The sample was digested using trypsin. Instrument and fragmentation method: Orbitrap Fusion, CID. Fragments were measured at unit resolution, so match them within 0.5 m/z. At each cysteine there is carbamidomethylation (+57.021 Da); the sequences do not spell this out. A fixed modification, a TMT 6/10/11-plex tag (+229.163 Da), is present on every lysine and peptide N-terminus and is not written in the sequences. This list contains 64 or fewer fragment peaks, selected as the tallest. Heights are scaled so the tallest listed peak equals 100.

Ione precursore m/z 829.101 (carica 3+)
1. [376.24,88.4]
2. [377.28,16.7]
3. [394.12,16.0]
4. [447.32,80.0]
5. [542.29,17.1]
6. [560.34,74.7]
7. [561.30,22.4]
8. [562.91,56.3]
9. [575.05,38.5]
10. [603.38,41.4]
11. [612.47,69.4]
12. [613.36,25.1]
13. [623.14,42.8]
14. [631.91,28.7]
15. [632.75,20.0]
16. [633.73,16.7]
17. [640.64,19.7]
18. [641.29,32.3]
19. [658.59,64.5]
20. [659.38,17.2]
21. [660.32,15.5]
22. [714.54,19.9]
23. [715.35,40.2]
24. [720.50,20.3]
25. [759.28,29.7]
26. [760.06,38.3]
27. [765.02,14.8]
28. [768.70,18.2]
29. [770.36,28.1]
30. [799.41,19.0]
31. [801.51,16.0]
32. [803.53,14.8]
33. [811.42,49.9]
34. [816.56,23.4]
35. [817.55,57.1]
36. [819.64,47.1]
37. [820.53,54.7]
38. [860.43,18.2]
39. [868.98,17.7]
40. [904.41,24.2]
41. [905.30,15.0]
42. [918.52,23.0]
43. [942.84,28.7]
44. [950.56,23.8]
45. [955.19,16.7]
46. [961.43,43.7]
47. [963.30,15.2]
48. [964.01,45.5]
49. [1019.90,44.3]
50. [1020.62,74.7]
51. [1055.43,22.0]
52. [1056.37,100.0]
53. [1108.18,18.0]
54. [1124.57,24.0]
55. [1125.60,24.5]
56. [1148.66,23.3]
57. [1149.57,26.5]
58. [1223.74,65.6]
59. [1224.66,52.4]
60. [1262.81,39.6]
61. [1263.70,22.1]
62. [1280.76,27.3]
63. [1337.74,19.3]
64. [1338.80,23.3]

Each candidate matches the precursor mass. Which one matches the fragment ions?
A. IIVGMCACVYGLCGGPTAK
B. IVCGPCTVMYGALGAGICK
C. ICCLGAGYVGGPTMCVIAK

Option C.

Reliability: 99%
Peak assignments: [(376.24, "y1"), (377.28, "y1 iso1"), (447.32, "y2"), (560.34, "y3"), (561.30, "y3 iso1"), (575.05, "y8++"), (603.38, "y9++"), (612.47, "b9++"), (631.91, "y10++ or b10-H2O++"), (641.29, "b10++"), (768.70, "b13++"), (801.51, "y5-H2O"), (819.64, "y5"), (904.41, "b6"), (905.30, "b6 iso1"), (950.56, "y6"), (961.43, "b7"), (1019.90, "b17++"), (1055.43, "b18++"), (1124.57, "b8"), (1148.66, "y8"), (1223.74, "b9"), (1224.66, "b9 iso1"), (1262.81, "y10"), (1263.70, "y10 iso1"), (1280.76, "b10"), (1337.74, "b11")]